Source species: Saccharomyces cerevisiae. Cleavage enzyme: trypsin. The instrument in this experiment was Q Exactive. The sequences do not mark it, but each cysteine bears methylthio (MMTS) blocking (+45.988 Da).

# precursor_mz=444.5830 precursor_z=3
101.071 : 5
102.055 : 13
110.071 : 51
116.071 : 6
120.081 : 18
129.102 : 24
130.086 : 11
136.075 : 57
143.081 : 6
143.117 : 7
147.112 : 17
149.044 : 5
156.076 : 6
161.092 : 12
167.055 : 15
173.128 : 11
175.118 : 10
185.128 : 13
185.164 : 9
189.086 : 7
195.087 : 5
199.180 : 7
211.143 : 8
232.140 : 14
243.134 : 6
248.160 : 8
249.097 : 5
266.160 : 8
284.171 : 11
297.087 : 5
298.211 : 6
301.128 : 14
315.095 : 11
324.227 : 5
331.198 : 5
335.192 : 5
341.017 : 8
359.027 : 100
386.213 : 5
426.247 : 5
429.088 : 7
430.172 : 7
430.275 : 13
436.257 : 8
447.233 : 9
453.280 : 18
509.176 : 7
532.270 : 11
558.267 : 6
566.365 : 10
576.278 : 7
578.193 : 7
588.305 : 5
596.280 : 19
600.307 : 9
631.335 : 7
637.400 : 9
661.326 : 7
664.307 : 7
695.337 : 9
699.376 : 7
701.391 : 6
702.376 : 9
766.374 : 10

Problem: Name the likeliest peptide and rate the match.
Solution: NKPLIAVNM(+15.99)TSK - almost certain, 99%

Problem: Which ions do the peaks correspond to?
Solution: y1-18 (129.10), y1-17 (130.09), y1 (147.11), y3 (335.19), b4-17 (436.26), b4 (453.28), y5-64 (532.27), b5 (566.37), y6-64 (631.34), b6 (637.40), y6 (695.34), y7-64 (702.38), y7 (766.37)